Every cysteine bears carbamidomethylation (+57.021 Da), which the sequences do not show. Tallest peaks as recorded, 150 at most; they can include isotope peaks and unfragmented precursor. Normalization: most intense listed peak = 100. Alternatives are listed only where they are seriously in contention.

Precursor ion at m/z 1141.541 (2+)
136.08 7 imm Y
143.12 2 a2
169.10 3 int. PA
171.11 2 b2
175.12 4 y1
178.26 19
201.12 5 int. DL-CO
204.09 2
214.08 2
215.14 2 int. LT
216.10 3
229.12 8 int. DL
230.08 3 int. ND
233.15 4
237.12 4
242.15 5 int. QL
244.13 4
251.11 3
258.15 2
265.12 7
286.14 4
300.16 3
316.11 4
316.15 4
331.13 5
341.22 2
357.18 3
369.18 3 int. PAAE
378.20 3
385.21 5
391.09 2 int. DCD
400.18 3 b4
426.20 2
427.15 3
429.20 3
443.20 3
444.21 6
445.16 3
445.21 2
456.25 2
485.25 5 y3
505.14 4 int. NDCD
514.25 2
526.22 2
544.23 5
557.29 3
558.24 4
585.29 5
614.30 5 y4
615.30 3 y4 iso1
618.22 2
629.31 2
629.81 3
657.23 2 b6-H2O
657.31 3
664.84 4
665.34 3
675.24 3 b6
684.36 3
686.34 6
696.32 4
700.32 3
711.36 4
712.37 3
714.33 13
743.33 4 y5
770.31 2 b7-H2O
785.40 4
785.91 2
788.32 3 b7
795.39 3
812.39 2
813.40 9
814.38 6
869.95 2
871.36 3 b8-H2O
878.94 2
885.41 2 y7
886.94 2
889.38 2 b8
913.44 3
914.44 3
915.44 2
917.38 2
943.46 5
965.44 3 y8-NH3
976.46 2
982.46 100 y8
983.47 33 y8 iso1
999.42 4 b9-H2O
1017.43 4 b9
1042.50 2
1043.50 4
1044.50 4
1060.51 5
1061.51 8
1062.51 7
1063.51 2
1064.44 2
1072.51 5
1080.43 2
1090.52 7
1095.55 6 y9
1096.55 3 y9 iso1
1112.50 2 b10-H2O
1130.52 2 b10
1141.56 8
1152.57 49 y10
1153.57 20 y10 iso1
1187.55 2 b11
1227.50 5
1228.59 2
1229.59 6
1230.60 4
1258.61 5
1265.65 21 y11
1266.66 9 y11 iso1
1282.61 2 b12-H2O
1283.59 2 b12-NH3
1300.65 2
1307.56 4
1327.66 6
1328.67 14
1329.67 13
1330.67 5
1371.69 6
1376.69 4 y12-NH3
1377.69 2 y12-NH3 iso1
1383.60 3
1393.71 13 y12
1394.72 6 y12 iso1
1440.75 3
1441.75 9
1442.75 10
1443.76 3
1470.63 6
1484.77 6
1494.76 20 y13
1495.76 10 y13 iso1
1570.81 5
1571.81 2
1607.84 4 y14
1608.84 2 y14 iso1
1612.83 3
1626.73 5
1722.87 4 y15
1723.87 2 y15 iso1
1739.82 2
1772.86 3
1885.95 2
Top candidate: GINDCDLTQLGIPAAEEYFR, probability 0.99
Calculated mass: 2281.0685 Da; Explained intensity: 50%; From protein: Acyl-CoA dehydrogenase family member 10 (ACAD10, Q6JQN1); Protein positions: 514-533; Order not shown by the fragments: G1-I2, N3-D4, Y18-F19

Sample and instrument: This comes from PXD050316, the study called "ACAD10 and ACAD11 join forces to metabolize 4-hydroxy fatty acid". The sample under study is from Homo sapiens. Conditions of this sample: material: cell lysate affinity pull-down; extract: anti-HA pull-down. Proteolysis: trypsin. Recorded with HCD fragmentation (instrument: Orbitrap Fusion Lumos).